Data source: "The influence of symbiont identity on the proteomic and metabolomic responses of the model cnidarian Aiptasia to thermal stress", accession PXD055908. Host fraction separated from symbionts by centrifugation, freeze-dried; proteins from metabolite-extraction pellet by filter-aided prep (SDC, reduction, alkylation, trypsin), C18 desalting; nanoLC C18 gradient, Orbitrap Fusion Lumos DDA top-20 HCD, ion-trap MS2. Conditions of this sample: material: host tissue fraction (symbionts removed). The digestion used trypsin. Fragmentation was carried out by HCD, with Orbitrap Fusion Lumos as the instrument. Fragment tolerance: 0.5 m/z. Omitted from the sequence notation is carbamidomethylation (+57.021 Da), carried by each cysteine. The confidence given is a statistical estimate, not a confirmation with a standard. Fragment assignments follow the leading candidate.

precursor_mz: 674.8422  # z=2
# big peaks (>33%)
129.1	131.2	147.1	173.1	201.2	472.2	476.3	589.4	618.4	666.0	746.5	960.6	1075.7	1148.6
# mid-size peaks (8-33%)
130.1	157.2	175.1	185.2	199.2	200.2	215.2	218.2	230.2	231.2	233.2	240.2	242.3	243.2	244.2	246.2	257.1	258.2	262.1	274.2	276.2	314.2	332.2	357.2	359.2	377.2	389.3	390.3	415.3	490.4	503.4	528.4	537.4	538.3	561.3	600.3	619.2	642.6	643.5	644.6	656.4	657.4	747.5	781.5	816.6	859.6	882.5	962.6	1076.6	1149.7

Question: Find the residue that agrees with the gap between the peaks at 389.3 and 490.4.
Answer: That is a gap of 101.1, so it matches threonine (T) (residue mass 101.0).

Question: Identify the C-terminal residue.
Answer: Residue: lysine (K).

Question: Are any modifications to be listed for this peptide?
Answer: No modifications to list.

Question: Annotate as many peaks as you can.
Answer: y1 147.1 | y2 262.1 | y3 390.3 | y4 503.4 | y7 746.5 | y8 859.6 | y9 960.6 | y10 1075.7 | b2 274.2 | b3 389.3 | b4 490.4 | y1-H2O 129.1 | y2-H2O 244.2 | a2 246.2 | y5 or y11 2+ 618.4 | precursor-H2O 2+ 666.0 | y7 isotope 747.5 | y10 isotope 1076.6

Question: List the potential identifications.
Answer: LCDTLGADLKDK, near certain, 99%

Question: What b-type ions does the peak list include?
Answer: b2, b3 and b4.

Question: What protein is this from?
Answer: Uncharacterized protein (A0A913XCH2), residues 1137 to 1148 (other genes whose proteins hold it: 1).

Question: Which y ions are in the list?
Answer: y1, y2, y3, y4, y7, y8, y9 and y10.

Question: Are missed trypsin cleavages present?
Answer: 1 (after K10).